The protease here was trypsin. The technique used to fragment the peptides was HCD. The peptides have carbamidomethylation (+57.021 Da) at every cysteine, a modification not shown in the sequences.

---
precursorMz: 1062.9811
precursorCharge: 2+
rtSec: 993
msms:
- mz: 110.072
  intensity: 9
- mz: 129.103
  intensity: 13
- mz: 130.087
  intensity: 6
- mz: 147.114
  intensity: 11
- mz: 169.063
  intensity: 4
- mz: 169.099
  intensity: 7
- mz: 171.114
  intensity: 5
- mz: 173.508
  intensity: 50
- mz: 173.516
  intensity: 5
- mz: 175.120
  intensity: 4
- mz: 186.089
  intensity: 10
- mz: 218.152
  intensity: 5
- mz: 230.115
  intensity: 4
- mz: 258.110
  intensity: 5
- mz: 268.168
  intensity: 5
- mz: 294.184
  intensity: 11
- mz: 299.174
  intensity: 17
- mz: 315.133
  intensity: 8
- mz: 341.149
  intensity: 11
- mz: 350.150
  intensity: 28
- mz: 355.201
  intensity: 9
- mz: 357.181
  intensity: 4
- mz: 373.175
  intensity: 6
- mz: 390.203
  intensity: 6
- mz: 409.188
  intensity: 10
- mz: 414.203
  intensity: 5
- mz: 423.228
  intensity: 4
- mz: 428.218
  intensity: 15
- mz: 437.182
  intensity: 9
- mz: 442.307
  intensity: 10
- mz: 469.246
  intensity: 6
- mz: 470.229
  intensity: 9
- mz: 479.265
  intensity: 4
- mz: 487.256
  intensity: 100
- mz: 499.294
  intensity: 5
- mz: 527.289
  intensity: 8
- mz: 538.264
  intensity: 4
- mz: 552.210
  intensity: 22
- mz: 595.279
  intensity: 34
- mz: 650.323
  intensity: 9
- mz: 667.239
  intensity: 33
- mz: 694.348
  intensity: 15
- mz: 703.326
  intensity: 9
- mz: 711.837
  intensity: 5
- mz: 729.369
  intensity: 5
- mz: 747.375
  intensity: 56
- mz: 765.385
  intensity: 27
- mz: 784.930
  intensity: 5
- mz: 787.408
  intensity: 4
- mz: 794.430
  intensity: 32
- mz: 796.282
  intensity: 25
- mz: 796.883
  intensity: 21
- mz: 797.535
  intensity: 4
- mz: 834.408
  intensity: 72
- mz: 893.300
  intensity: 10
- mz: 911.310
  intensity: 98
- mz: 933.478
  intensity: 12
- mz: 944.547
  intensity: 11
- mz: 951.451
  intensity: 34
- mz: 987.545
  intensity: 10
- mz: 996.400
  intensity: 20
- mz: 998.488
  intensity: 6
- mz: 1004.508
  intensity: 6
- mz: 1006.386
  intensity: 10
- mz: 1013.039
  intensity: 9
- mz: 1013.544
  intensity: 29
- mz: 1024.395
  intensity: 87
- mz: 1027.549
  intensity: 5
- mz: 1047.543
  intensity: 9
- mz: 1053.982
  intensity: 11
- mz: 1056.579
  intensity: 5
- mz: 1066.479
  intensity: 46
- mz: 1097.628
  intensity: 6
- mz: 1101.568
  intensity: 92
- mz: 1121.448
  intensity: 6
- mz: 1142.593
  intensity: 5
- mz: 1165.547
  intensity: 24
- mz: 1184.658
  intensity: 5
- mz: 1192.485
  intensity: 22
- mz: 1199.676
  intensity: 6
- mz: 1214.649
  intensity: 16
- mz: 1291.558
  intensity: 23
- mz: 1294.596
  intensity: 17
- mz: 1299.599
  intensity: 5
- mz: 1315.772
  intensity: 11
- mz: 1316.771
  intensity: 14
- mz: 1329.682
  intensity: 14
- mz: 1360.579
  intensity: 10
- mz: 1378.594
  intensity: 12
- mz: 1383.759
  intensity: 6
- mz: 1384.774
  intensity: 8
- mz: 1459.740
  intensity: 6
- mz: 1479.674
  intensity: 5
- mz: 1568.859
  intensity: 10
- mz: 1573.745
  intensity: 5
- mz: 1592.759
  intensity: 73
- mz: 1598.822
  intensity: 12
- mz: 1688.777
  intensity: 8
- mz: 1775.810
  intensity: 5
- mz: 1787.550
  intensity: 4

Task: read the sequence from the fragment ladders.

Precursor record: m/z 1062.9811 | charge 2+ | neutral mass 2123.948 Da.

With water plus a proton (19.018) as the starting point, the y ladder from the C-terminus reads:
y1 147.114: +128.096 = K
y3 390.203: +243.089 = a gap that could be D + Q, or E + N, or G + W
y4 487.256: +97.053 = P
y5 650.323: +163.067 = Y
y6 747.375: +97.052 = P
y7 834.408: +87.033 = S
y8 933.478: +99.070 = V
y9 1004.508: +71.030 = A
y10 1101.568: +97.060 = P
y11 1214.649: +113.081 = L/I
y12 1329.682: +115.033 = D
y14 1573.745: +244.063 = a gap that could be D + E
y15 1688.777: +115.032 = D
y16 1775.810: +87.033 = S
Beyond the last y ion, up to the whole peptide (MH+): 349.14 = a gap that could be W + Y

The b ions, taken from the N-terminus, build up from a proton (1.007):
b ion 350.150: +349.143 = a gap that could be W + Y
b ion 437.182: +87.032 = S
b ion 552.210: +115.028 = D
b ion 667.239: +115.029 = D
b ion 796.282: +129.043 = E
b ion 911.310: +115.028 = D
b ion 1024.395: +113.085 = L/I
b ion 1121.448: +97.053 = P
b ion 1192.485: +71.037 = A
b ion 1291.558: +99.073 = V
b ion 1378.594: +87.036 = S

What the steps support is (349.143 Da)SDDEDLPAVSPYP(243.089 Da)K; they leave the rest open. Each L may be isoleucine.

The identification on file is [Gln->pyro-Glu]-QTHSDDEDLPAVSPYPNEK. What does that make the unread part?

Gap 349.143 -> [Gln->pyro-Glu]-QTH (349.139)
Gap 243.089 -> NE (243.086)
Calculated mass 2123.928 Da; observed 2123.948 Da.

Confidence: 99%
Peaks accounted for: 110.072 imm. H; 129.103 y1-18; 130.087 y1-17; 147.114 y1; 169.099 internal-PA; 171.114 internal-AV; 268.168 internal-PAV; 341.149 internal-PNE; 350.150 b3; 355.201 internal-PAVS; 373.175 y3-17; 390.203 y3; 409.188 a4; 437.182 b4; 469.246 y4-18; 470.229 y4-17; 487.256 y4; 552.210 b5; 650.323 y5; 667.239 b6; 729.369 y6-18; 747.375 y6; 796.282 b7; 834.408 y7; 893.300 b8-18; 911.310 b8; 933.478 y8; 996.400 a9; 1004.508 y9; 1006.386 b9-18; 1024.395 b9; 1053.982 precursor-18^2; 1101.568 y10; 1121.448 b10; 1192.485 b11; 1214.649 y11; 1291.558 b12; 1329.682 y12; 1360.579 b13-18; 1378.594 b13; 1573.745 y14; 1688.777 y15; 1775.810 y16